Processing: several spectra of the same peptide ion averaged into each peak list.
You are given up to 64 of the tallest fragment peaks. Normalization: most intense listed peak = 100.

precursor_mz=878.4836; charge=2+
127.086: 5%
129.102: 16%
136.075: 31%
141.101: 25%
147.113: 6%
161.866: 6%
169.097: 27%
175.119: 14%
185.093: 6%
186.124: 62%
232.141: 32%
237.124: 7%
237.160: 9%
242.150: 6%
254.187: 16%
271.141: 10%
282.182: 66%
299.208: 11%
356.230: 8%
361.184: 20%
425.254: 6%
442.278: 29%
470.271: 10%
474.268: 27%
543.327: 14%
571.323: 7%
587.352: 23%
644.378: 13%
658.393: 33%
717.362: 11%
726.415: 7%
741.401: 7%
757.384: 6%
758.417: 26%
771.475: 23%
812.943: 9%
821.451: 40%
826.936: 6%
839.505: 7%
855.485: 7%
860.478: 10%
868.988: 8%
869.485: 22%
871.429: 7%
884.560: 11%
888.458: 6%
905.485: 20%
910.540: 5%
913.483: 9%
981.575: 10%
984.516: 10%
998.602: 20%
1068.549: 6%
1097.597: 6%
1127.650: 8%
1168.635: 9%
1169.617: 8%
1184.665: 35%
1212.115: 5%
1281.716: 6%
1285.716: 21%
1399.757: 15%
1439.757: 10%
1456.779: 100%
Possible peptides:
1. LK(+58.01)GNTGENLLALLEGR (near certain, 99%)
Mods: carboxymethylation on K2; Matched intensity: 48%; Cleavages seen: 14 of 15
Ions assigned:
175.119  y1+
232.141  y2+
361.184  y3+
474.268  y4+
587.352  y5+
658.393  y6+
771.475  y7+
884.560  y8+
998.602  y9+
1127.650  y10+
1184.665  y11+
1285.716  y12+
1399.757  y13+
1456.779  y14+
1169.617  b11+
981.575  y9-NH3+
1439.757  y14-NH3+
812.943  y15-H2O++
282.182  b2-H2O+
869.485  precursor-H2O++

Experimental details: Sample source (organism): Escherichia coli. The spectra were recorded with HCD fragmentation.